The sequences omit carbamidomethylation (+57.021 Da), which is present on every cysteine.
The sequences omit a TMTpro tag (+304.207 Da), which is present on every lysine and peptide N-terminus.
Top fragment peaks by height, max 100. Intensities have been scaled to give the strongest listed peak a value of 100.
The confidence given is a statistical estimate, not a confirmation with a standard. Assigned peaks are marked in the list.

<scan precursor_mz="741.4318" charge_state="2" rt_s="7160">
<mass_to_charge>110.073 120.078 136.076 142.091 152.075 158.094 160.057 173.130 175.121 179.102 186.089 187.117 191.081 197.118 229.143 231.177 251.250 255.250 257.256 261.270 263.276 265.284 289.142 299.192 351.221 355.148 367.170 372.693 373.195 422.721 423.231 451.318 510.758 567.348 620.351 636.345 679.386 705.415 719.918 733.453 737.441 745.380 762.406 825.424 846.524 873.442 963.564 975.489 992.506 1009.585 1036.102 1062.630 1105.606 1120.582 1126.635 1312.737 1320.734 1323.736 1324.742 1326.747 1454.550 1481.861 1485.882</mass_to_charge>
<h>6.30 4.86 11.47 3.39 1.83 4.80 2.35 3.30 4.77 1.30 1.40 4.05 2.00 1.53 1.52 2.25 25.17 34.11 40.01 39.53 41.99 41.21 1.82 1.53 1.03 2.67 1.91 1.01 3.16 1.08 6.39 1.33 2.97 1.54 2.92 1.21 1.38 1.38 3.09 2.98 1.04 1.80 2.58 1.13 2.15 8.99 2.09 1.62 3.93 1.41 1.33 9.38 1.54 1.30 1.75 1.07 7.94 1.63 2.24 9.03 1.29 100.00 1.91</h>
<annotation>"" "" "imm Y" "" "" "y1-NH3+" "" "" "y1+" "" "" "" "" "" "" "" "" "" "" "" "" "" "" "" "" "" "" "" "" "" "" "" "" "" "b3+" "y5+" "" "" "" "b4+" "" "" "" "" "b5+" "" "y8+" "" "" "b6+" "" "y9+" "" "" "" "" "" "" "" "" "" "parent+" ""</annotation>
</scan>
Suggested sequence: DVTLLYGQLR (90%)
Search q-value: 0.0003
Precursor neutral mass: 1480.849 Da
Residues whose order the peaks leave open: G7-L9

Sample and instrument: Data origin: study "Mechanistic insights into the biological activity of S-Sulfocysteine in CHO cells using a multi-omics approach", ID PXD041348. Sample species: Cricetulus griseus. Experimental condition: run type: fraction series; strain: CHO-K1 GS; material: cells; extract: tryptic peptides, high pH reversed-phase fraction; fraction: fraction 3. Digested with trypsin. Data acquired on timsTOF Pro.